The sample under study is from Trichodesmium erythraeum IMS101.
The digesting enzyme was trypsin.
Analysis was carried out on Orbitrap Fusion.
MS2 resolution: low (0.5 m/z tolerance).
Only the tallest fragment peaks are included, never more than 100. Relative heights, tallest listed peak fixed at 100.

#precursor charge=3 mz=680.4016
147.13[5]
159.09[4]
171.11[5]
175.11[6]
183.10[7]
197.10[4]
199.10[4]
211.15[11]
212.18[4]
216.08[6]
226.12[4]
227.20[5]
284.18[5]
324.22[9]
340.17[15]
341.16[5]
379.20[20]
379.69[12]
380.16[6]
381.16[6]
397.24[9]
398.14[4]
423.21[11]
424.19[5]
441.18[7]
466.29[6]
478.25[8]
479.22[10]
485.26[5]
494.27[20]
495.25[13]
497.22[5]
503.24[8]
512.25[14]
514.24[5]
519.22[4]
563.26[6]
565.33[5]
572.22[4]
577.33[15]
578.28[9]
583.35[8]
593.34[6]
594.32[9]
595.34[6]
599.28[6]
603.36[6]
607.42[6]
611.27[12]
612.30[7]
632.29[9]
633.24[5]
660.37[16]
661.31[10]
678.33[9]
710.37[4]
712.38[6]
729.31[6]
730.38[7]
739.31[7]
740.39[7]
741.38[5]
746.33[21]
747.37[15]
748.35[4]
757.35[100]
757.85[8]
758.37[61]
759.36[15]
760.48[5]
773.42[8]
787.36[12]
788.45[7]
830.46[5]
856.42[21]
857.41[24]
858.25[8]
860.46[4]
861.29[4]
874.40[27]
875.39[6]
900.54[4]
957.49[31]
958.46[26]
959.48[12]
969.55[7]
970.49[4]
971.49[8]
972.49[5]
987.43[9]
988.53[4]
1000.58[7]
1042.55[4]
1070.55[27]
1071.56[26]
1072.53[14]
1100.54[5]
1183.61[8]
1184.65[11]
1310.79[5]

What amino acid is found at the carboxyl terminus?
Lysine [K].

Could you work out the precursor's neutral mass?
With 1.00728 as the proton mass, (m/z − 1.00728) × 3 = 2038.183 Da.

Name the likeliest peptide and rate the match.
SKFDVPILGLIVPGANTAVK, secure

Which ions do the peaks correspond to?
| m/z | ion |
|---|---|
| 757.35 | y8 |
| 957.49 | b9 |
| 1070.55 | b10 |
| 856.42 | y9 |
| 379.20 | y8²⁺ |
| 660.37 | y7 |
| 577.33 | b5 |
| 787.36 | b7 |
| 479.22 | b9²⁺ |
| 478.25 | b4 |
| 1183.61 | b11 |
| 969.55 | y10 |
| 739.31 | y8-H2O |
| 788.45 | b7 iso1 |
| 216.08 | b2 |
| 603.36 | y6 |
| 147.13 | y1 |
| 514.24 | y5-H2O |
| 485.26 | y10²⁺ |
| 159.09 | y3²⁺ |
| 900.54 | b8 |
| 970.49 | y10 iso1 |

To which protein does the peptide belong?
Glutamate racemase (murI, Q11A19), residues 90 to 109.